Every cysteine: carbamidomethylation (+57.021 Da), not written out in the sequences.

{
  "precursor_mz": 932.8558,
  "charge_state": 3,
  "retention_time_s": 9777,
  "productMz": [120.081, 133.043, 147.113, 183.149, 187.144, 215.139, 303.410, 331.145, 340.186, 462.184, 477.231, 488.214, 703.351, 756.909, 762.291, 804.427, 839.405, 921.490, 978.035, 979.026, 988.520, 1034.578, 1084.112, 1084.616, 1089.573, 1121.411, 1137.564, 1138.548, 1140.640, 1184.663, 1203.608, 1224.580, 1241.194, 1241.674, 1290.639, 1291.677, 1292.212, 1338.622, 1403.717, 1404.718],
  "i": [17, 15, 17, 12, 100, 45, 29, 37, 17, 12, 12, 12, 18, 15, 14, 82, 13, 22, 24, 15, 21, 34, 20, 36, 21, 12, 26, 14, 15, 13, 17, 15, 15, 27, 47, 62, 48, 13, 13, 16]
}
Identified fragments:
y1 147.113
y4 477.231
y15^2+ 756.909
y18^2+ 921.490
y19^2+ 978.035
y20^2+ 1034.578
y21^2+ 1084.112
y22^2+ 1140.640
y25^2+ 1241.194
b2 215.139
a2 187.144
y21^2+ 13C 1084.616
Match: TLTGGSLVLLTLDARPAGAAQLTVNSEK (prob. 90%)
Calculated monoisotopic mass: 2795.5393 Da | Error: +2.3 ppm | Protein match: AP-3 complex subunit beta-2 (AP3B2, Q13367) | Residues: 1038-1065 | Measured neutral mass: 2795.546 Da | Stretches of unproven order: T1-L2, G4-S6, T11-D13, A14-V24, N25-E27
Likely also present: AVCMLSNTTAIAEAWAR, charge 2, m/z 932.96; its peaks: b3 331.145, b4 462.184, y6 703.351, y9 988.520, y10 1089.573, y11 1203.608, y12 1290.639

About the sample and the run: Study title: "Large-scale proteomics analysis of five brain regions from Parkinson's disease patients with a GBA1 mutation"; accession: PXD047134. The biological material was derived from Homo sapiens. Tissue lysed in 5% SDS, S-Trap digestion with trypsin, nanoUPLC C18 (T3 HSS) 150 min gradient, Q Exactive HFX, data-dependent acquisition Top20. Sample details: material: brain tissue; clinical group: idiopathic Parkinson's disease. Protein digestion was performed with trypsin. MS/MS fragmentation: HCD.